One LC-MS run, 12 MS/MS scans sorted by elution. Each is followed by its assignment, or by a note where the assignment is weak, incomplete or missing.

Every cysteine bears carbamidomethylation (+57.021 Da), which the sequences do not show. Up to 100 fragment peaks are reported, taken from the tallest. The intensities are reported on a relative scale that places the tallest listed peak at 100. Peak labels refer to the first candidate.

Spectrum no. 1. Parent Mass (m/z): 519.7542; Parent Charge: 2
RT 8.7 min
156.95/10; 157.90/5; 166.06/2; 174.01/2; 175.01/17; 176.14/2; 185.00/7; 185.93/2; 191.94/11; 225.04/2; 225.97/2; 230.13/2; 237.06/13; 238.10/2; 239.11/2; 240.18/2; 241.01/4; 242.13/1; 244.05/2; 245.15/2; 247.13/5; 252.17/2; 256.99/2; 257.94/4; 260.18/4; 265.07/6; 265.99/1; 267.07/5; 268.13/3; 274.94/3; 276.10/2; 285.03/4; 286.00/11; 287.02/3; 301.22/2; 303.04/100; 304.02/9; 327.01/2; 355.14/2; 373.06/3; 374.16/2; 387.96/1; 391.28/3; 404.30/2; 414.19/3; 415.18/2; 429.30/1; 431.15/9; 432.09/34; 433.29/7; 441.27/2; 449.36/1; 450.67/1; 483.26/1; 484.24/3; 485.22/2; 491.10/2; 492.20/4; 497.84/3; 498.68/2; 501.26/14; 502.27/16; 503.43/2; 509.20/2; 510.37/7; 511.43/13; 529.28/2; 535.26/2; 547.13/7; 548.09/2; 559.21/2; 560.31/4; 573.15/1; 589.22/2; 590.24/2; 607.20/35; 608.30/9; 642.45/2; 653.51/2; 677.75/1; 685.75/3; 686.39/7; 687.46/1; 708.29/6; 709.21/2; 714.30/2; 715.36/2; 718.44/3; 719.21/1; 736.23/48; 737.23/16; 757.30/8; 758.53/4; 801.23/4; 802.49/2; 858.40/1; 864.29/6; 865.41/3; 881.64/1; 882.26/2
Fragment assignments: 175.01 y1 +R, 303.04 y2 +Q, 432.09 y3 +E, 547.13 y4 +D, 265.07 b2 +YT, 492.20 b4 +AR, 607.20 b5 +D, 736.23 b6 +E, 864.29 b7 +Q, 156.95 y1-18, 285.03 y2-18, 286.00 y2-17, 414.19 y3-18, 757.30 y6-17, 590.24 b5-17, 237.06 a2, 708.29 a6, 511.43 parent-17^2+, 433.29 y3 isotope, 548.09 y4 isotope, 608.30 b5 isotope, 737.23 b6 isotope, 865.41 b7 isotope
Candidates, best first:
  YTARDEQR 0.99
Mass error: +4.6 ppm | Matched intensity: 61% | Bond coverage: 5 of 7 | From protein: Alanine racemase, catabolic (dadX, Q8X4I9)

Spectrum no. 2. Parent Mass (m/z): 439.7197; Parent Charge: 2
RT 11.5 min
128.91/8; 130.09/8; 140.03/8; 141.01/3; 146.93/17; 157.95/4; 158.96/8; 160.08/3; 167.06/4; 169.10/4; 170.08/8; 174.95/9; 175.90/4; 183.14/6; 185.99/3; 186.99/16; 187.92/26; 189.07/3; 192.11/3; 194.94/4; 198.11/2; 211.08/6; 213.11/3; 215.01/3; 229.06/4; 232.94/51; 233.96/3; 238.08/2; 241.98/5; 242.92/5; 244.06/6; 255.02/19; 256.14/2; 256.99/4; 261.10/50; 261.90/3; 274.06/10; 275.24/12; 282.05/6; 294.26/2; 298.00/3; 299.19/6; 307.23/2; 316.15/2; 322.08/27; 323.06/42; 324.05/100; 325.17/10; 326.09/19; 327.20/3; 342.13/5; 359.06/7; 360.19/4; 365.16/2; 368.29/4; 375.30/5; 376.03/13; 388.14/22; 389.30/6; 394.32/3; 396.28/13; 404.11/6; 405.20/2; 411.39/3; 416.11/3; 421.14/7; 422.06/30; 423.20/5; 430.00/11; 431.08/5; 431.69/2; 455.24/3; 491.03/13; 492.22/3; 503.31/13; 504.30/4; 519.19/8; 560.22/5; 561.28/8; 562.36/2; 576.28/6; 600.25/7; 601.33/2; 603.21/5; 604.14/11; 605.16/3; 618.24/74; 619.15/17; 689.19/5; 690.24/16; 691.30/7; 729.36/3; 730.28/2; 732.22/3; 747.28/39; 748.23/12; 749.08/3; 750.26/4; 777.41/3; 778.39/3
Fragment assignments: 146.93 y1 +K, 275.24 y2 +K, 388.14 y3 +I, 503.31 y4 +D, 618.24 y5 +D, 747.28 y6 +E, 261.10 b2 +ME, 376.03 b3 +D, 491.03 b4 +D, 604.14 b5 +I, 732.22 b6 +K, 600.25 y5-18, 232.94 a2, 389.30 y3 isotope, 492.22 b4 isotope, 504.30 y4 isotope, 601.33 y5-18 isotope, 605.16 b5 isotope, 619.15 y5 isotope, 748.23 y6 isotope
Candidates, best first:
  MEDDIKK 0.99
Mass error: +3.8 ppm | Matched intensity: 37% | Bond coverage: 6 of 6 | From protein: Outer membrane protein assembly factor BamA (bamA, P0A942)

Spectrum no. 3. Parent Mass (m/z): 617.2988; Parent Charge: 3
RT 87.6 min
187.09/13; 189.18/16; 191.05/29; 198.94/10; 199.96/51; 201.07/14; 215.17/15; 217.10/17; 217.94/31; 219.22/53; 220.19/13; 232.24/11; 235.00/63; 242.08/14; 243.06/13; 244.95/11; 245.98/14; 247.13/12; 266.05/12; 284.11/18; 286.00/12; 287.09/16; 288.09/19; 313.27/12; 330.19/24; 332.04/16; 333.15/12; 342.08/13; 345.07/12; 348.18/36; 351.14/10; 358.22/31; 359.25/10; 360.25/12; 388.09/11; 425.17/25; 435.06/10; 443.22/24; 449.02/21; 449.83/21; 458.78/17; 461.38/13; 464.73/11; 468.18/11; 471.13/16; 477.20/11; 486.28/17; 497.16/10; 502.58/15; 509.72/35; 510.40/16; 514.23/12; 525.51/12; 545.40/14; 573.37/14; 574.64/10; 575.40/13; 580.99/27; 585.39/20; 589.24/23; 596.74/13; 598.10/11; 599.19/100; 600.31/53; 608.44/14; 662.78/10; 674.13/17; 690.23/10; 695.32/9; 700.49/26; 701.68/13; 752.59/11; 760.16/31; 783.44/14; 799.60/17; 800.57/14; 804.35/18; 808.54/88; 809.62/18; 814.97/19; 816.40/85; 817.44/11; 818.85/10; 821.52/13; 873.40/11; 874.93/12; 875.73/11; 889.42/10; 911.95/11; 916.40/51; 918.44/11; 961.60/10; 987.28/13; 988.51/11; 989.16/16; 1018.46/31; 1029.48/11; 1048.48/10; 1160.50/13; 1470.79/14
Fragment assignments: 284.11 y2 +HK, 514.23 y4 +ET, 700.49 y6 +SV, 916.40 y8 +TD, 1029.48 y9 +L, 1160.50 y10 +M, 580.99 y10^2+, 808.54 y14^2+, 235.00 b2 +SM(+15.99), 348.18 b3 +L, 477.20 b4 +E, 690.23 b6 +NV, 821.52 b7 +M, 497.16 y4-17, 217.10 b2-18, 330.19 b3-18, 701.68 y6 isotope
Candidates, best first:
  SM(+15.99)LENVMLTDSVETHK 0.85
  SMLENVM(+15.99)LTDSVETHK 0.10
The peaks do not settle the modification site.
Mass error: +8.0 ppm | Matched intensity: 23% | Bond coverage: 9 of 15 | From protein: Carboxy-S-adenosyl-L-methionine synthase (cmoA, Q8XCH6)

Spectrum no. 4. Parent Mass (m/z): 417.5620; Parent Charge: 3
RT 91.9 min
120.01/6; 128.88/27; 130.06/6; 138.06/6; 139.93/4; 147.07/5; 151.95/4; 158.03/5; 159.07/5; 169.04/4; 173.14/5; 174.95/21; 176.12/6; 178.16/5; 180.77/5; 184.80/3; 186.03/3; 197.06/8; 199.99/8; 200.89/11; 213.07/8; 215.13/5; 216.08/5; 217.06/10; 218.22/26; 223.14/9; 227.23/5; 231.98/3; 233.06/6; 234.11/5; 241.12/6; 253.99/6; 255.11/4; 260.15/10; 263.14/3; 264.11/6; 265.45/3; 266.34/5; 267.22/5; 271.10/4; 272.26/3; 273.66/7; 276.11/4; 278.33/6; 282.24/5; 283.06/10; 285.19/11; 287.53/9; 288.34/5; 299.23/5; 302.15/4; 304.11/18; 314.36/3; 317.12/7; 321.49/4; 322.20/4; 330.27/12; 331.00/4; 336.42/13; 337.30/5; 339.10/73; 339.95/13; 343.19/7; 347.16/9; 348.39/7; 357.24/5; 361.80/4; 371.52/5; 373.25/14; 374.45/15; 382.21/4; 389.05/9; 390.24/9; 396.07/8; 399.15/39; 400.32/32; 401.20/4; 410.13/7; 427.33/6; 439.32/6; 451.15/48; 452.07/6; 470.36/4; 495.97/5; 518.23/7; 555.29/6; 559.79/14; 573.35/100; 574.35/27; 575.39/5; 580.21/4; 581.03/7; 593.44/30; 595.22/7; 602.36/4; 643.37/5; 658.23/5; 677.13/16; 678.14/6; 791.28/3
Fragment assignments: 174.95 y1 +R, 304.11 y2 +E, 451.15 y3 +F, 580.21 y4 +E, 677.13 y5 +P, 339.10 y5^2+, 559.79 y9^2+, 260.15 b2 +MK, 573.35 b5 +VTL, 287.53 b5^2+, 330.27 y5-18^2+, 120.01 imm(F), 452.07 y3 isotope, 574.35 b5 isotope, 678.14 y5 isotope
Candidates, best first:
  MKVTLPEFER selected as M+1 0.90
Matched intensity: 37% | Bond coverage: 7 of 9

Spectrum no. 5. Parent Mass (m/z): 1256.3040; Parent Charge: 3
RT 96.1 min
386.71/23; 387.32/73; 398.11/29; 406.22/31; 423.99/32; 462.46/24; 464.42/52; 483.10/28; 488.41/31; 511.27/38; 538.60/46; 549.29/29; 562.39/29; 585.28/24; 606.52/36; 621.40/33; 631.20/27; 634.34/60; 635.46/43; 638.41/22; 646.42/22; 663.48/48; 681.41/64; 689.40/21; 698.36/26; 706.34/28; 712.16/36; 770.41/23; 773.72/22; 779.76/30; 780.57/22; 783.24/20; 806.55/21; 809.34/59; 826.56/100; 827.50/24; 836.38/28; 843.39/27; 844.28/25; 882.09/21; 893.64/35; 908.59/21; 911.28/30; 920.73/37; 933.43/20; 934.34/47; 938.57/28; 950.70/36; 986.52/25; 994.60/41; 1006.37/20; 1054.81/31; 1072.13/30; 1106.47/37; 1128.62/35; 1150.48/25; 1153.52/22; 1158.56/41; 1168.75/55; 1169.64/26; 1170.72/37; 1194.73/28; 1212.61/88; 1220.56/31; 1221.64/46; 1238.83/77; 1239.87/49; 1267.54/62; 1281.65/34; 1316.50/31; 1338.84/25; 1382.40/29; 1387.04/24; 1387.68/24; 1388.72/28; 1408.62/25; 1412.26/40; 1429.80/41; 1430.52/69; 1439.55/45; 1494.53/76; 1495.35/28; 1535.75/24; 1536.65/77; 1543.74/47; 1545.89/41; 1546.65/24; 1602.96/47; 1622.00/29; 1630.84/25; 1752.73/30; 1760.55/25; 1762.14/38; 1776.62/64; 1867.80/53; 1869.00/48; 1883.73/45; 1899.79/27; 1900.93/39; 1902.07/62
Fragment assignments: 562.39 y5, 1170.72 y12, 1267.54 y13 +P, 1899.79 y19, 950.70 y19^2+, 1387.04 y27^2+, 1494.53 y29^2+ +IT, 1543.74 y30^2+ +V, 511.27 b6, 681.41 b8 +GI, 994.60 b11 +VIT, 1429.80 b15, 1752.73 b18 +PPE, 1867.80 b19 +D, 934.34 b19^2+, 1545.89 b32^2+, 1760.55 b36^2+, 1153.52 y12-17, 483.10 a6, 634.34 y13^2+ or y19^3+, 893.64 b10 or y17^2+, 1338.84 y26^2+ or b27-18^2+
Candidates, best first:
  GGPLADGIVITPSHNPPEDGGIKYNPPNGGPADTNVTK 0.90
Mass error: +8.0 ppm | Matched intensity: 24% | Bond coverage: 12 of 37 | From protein: Phosphoglucomutase (pgm, P36938)

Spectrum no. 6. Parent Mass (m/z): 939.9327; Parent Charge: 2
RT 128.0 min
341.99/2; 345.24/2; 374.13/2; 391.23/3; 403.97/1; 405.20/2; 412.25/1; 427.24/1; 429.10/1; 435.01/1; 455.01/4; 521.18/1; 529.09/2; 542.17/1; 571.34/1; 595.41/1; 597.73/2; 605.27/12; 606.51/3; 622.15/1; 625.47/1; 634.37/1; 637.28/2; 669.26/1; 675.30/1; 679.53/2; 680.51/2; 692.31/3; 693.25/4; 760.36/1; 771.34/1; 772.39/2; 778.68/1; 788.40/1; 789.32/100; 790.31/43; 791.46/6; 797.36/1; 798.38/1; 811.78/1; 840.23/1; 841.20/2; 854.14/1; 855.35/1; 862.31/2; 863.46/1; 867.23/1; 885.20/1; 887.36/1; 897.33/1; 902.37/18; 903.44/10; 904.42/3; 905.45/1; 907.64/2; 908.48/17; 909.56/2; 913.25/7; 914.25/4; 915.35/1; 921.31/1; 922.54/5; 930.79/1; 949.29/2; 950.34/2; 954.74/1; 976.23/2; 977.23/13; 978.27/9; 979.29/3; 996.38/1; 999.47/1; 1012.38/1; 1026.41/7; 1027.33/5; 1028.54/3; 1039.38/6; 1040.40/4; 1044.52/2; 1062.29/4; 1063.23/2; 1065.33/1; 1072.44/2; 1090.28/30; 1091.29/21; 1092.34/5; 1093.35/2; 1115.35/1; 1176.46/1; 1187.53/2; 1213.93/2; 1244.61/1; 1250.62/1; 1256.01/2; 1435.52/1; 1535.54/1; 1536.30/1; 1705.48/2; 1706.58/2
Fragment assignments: 605.27 y5, 692.31 y6 +S, 789.32 y7 +P, 902.37 y8 +L, 1039.38 y9 +H, 693.25 b6, 977.23 b8 +M(+15.99)H, 1090.28 b9 +L, 1062.29 a9, 790.31 y7 isotope, 903.44 y8 isotope, 978.27 b8 isotope, 1040.40 y9 isotope, 1091.29 b9 isotope
Candidates, best first:
  (-17.03)-QFFDDGM(+15.99)HLPSPYGIR 0.99
Mass error: +5.4 ppm | Matched intensity: 61% | Bond coverage: 6 of 15 | From protein: Aerobic glycerol-3-phosphate dehydrogenase (glpD, P13035)

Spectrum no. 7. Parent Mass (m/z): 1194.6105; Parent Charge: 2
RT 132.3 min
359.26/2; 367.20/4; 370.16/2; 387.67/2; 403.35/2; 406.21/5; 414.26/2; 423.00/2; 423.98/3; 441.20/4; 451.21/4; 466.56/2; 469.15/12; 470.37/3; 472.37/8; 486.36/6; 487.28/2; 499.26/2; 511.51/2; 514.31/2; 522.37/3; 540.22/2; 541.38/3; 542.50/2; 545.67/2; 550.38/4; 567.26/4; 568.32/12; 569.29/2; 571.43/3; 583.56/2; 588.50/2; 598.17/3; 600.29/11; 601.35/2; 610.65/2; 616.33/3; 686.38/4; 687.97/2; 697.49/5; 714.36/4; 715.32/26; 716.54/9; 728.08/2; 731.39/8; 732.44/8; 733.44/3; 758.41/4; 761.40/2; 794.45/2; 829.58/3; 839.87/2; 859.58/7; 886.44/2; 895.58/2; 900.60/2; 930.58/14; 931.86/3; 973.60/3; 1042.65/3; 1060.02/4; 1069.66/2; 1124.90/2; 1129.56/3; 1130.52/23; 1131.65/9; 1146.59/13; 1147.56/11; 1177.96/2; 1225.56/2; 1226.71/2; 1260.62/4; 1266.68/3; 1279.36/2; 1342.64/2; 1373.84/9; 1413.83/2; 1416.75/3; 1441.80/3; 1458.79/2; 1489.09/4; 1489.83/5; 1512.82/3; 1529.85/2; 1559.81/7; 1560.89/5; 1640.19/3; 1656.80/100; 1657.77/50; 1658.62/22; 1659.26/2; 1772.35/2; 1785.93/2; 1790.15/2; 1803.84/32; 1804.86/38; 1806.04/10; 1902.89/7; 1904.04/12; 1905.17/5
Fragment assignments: 472.37 y4, 600.29 y5 +Q, 731.39 y6 +M, 859.58 y7 +Q, 930.58 y8 +A, 1146.59 y10 +SE, 1373.84 y12 +NL, 1559.81 y14 +AD, 1656.80 y15 +P, 1803.84 y16 +F, 1902.89 y17 +V, 486.36 b6, 829.58 b9 +VFP, 1458.79 b15, 1042.65 y9-17, 370.16 b5-17, 469.15 b6-17, 567.26 b7-18, 568.32 b7-17, 715.32 b8-17, 1441.80 b15-17, 1512.82 b16-17, 487.28 b6 isotope, 569.29 b7-17 isotope, 601.35 y5 isotope, 1147.56 y10 isotope, 1560.89 y14 isotope, 1804.86 y16 isotope
Candidates, best first:
  GNSAGVVFPADNLSEAQMQLIAR 0.99
Mass error: +6.7 ppm | Matched intensity: 53% | Bond coverage: 11 of 22 | From protein: Uncharacterized isomerase YddE (yddE, P58292)

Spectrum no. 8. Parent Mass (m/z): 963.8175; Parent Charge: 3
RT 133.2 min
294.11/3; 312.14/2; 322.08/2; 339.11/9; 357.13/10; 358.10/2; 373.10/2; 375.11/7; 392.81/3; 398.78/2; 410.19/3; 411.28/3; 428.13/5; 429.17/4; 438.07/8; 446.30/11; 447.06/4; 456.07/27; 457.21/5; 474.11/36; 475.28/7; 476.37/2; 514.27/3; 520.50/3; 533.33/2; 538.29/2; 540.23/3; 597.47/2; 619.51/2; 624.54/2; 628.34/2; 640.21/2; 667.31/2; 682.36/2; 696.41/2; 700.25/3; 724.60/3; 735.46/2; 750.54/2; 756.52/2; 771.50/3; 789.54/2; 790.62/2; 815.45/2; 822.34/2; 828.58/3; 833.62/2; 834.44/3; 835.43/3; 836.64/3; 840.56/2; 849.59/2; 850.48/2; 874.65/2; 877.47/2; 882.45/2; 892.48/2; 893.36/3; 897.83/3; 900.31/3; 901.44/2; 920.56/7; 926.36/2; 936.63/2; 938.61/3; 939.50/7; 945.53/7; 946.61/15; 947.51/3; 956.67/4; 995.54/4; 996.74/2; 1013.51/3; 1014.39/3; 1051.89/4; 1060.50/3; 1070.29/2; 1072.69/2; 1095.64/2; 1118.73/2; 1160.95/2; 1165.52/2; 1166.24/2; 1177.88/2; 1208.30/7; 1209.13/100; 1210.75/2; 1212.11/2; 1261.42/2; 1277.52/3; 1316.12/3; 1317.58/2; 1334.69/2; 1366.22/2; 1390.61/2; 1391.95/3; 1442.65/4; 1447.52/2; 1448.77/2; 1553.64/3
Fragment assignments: 789.54 y13^2+, 375.11 b4, 474.11 b5 +V, 771.50 b8 +PAE, 900.31 b9 +E, 1013.51 b10 +L, 456.07 b5-18, 446.30 a5, 357.13 b4-18 or y3-17, 457.21 b5-18 isotope, 475.28 b5 isotope
Candidates, best first:
  SATDVPAEELPDSEMFLLGRPM(+15.99)LQAR 0.65
  SATDVPAEELPDSEM(+15.99)FLLGRPMLQAR 0.25
The peaks do not settle the modification site.
From protein: ECA polysaccharide chain length modulation protein (wzzE, P0AG01)

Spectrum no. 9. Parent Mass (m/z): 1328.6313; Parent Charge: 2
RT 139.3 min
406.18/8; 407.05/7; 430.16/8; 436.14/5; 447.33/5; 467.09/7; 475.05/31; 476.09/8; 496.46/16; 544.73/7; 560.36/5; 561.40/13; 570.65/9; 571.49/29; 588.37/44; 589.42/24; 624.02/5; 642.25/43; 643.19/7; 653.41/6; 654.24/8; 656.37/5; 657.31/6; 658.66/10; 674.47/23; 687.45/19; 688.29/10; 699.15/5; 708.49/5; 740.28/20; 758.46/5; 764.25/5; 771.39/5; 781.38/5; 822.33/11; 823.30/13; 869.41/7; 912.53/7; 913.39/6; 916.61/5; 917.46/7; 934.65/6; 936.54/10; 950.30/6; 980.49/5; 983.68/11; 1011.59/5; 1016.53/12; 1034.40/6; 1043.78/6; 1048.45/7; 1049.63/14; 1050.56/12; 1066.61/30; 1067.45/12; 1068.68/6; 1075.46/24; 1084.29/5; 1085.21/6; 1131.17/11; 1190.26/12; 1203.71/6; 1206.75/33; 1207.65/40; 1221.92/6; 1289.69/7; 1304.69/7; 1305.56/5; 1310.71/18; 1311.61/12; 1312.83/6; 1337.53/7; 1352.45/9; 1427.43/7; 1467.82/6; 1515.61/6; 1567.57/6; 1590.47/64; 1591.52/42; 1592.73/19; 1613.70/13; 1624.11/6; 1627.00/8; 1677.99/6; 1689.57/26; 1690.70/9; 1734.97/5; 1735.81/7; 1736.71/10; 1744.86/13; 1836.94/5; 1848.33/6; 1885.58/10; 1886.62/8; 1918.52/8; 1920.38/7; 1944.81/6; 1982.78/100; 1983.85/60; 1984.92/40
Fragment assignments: 653.41 y7, 781.38 y8 +Q, 912.53 y9 +M, 1075.46 y10 +Y, 1190.26 y11 +D, 1590.47 y15, 1689.57 y16 +V, 1885.58 y18 +PV, 1982.78 y19 +P, 1206.75 y23^2+, 674.47 b6, 771.39 b7 +P, 1066.61 b10 +PVV, 1744.86 b16, 764.25 y8-17, 1515.61 y14-18, 656.37 b6-18, 657.31 b6-17, 1048.45 b10-18, 1049.63 b10-17, 1207.65 b12-17, 1067.45 b10 isotope, 1591.52 y15 isotope, 1690.70 y16 isotope, 1886.62 y18 isotope, 1983.85 y19 isotope
Candidates, best first:
  MIPFNAPPVVGTELDYMQSAM(+15.99)GSGK 0.85
Mass error: +3.7 ppm | Matched intensity: 43% | Bond coverage: 10 of 24 | From protein: dTDP-4-amino-4,6-dideoxygalactose transaminase (wecE, P27833)

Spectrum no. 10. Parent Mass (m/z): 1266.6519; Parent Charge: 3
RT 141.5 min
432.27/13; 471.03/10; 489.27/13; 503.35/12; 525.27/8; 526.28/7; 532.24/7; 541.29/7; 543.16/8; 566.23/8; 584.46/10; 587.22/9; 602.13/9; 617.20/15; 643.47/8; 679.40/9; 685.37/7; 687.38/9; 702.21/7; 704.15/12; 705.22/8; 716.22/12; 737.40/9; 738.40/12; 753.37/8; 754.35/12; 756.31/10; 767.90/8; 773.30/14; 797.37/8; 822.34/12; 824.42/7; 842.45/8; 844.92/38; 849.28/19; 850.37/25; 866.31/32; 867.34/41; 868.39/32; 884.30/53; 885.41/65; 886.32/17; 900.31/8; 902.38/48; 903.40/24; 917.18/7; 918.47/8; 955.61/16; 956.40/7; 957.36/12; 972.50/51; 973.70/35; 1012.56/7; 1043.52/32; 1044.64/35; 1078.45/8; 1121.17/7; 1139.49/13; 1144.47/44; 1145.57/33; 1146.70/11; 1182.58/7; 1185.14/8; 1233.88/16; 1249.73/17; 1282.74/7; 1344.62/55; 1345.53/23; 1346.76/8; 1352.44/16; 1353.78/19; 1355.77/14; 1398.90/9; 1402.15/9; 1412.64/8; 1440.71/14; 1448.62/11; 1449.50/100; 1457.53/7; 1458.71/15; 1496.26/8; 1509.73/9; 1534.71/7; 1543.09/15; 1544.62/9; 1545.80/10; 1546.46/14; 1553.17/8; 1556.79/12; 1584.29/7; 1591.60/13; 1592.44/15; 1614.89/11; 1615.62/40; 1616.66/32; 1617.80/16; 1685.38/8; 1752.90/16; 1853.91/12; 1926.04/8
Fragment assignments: 432.27 y3 +VWK, 503.35 y4 +A, 617.20 y5 +N, 716.22 y6 +V, 972.50 y8 +QQ, 1043.52 y9 +A, 1144.47 y10 +T, 1344.62 y12 +AE, 1457.53 y13 +L, 1544.62 y14 +S, 1615.62 y15 +A, 1448.62 y26^2+, 489.27 b4, 902.38 b8, 1353.78 b12, 1509.73 b13 +R, 1591.60 b29^2+, 1440.71 y13-17, 543.16 b5-17, 884.30 b8-18, 885.41 b8-17, 1078.45 b10-18, 532.24 a5, 886.32 b8-17 isotope, 903.40 b8 isotope, 1145.57 y10 isotope, 1345.53 y12 isotope, 1545.80 y14 isotope, 1616.66 y15 isotope
Candidates, best first:
  TSNWAQTLPPEQRPTFTQVASLAETAQQVNAVWK 0.90
Mass error: +4.4 ppm | Matched intensity: 42% | Bond coverage: 15 of 33 | From protein: Pyridoxal phosphate phosphatase YbhA (ybhA, P21829)

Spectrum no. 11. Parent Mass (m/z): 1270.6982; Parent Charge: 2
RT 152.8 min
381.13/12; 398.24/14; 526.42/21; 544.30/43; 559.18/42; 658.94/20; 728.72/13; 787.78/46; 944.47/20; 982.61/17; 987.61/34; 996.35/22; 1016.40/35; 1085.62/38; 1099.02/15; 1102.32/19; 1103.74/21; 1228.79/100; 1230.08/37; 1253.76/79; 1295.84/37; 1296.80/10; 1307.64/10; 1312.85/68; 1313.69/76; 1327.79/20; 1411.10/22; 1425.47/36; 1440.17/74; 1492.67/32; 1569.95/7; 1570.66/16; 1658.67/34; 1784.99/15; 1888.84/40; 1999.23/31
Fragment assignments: 987.61 y9, 1102.32 y10 +D, 1312.85 y12 +PL, 1569.95 y15 +SGL, 1784.99 y17 +SQ, 381.13 b4, 544.30 b5 +Y, 1228.79 b12, 398.24 y3-18, 1085.62 y10-17, 526.42 b5-18, 1307.64 b13-18, 728.72 y6 or a7
Candidates, best first:
  (-17.03)-QLVGYLVSQSGLPLDTSALQAQLR 0.90
Mass error: +6.8 ppm | Matched intensity: 34% | Bond coverage: 7 of 23 | From protein: Enterobactin synthase component F (entF, Q8XBV9)

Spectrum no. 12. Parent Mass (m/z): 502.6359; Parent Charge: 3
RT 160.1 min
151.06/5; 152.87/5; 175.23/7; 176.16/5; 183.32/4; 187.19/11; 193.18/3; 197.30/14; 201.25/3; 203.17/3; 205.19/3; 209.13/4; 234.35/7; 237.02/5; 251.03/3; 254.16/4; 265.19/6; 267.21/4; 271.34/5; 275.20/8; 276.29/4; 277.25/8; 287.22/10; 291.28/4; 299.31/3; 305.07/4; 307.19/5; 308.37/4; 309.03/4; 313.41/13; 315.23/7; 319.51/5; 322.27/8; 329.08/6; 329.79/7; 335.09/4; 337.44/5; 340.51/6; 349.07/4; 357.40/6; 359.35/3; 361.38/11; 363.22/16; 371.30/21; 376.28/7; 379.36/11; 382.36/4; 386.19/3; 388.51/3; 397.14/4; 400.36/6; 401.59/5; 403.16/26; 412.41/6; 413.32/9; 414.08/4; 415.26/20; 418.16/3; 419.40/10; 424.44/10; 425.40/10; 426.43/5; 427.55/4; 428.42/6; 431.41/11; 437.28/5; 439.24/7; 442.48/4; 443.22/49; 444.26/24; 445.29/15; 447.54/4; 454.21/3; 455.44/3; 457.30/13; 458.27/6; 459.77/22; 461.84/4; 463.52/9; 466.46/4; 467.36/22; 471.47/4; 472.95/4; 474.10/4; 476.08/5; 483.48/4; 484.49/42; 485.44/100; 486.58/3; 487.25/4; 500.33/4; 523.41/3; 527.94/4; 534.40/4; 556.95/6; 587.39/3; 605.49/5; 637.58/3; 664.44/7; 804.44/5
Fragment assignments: 419.40 y10^3+, 804.44 b7, 403.16 b7^2+, 467.36 b8^2+ +E, 443.22 y3-17, 287.22 y4^2+ or y2-17
Candidates, best first:
  HLVILVEELRER 0.80

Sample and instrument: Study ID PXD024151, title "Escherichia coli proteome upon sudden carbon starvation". Sample organism: Escherichia coli. Sample conditions: material: cells. Protein digestion was performed with trypsin. Which instrument and fragmentation? LTQ Orbitrap Elite and CID. Fragment tolerance: 0.5 m/z.